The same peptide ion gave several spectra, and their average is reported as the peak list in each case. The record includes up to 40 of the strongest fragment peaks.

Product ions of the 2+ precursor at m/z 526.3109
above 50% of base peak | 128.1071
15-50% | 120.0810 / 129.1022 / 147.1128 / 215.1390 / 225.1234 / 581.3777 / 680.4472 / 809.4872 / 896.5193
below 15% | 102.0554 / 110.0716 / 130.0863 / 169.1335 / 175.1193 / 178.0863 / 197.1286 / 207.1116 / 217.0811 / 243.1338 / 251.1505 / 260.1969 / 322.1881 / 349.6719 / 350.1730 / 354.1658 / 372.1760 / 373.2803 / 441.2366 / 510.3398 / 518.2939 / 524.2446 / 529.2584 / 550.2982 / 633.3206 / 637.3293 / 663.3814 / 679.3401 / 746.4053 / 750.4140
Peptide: LS(+42.01)EVAHLLK
How sure: high, 99%
Competing matches: nothing close
Modifications: acetylation on S2 | Molecular formula: C48H82N12O14 | Taxon: Escherichia coli | Order not shown by the fragments: L1-S2
Fragment assignments: immonium E 102.0554, immonium H 110.0716, y1-H2O 129.1022, y1-NH3 130.0863, y1 147.1128, a2 215.1390, b2-H2O 225.1234, b2 243.1338, HL internal 251.1505, y2 260.1969, AHL internal 322.1881, b3-H2O 354.1658, b3 372.1760, y3 373.2803, y4 510.3398, y5 581.3777, b6 679.3401, y6 680.4472, y7 809.4872

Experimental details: The specimen is from Escherichia coli. Ion dissociation was performed by HCD.